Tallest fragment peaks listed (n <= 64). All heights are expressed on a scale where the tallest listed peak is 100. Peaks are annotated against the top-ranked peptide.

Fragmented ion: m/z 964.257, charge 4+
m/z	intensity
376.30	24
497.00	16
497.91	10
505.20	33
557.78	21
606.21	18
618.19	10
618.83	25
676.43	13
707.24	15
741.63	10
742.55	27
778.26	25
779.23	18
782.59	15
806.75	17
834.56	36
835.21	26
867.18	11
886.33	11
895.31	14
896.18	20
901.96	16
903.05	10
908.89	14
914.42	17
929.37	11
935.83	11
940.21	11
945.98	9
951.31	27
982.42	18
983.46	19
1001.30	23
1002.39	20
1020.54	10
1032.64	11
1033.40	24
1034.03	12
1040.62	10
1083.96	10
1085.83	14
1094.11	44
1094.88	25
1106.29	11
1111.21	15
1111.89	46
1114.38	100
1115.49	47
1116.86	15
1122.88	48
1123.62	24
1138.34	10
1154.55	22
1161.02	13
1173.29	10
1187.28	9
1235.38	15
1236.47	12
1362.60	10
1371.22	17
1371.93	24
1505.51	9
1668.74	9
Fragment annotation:
  1114.38 b9
  1122.88 y21^2
  1115.49 b9+i
  1094.11 y20^2
  834.56 b15^2
  505.20 y2
  778.26 y5
  1033.40 y8-H2O or b19^2
  376.30 y1
  1001.30 b8
  983.46 b8-H2O
  982.42 b18^2
  606.21 y3
  707.24 y4
  1235.38 y10
  895.31 y16^2
  1236.47 y10+i
  618.19 y10^2
  1138.34 y9
  945.98 y17^2
Interpretation: (+229.16)-VSLGDTAQIPSALQGPQATPLAASDPSDSAATTEK(+229.16) (90%)
Formula: C159[13C]8H275N41[15N]2O60
Monoisotopic mass: 3852.9999 Da
Backbone bonds with an ion: 13 of 34
Source protein: Partner of Y14 and mago (Pym1, Q8CHP5)
Taxon: Mus musculus

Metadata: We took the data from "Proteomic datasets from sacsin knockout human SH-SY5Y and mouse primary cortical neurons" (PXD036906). Sample species: Mus musculus. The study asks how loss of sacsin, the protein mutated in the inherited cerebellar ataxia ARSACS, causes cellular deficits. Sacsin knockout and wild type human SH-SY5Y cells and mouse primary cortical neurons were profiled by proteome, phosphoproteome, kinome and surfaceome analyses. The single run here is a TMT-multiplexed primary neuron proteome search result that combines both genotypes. The digesting enzyme was trypsin. Fragmentation mode: CID. Fragment tolerance: 0.5 m/z.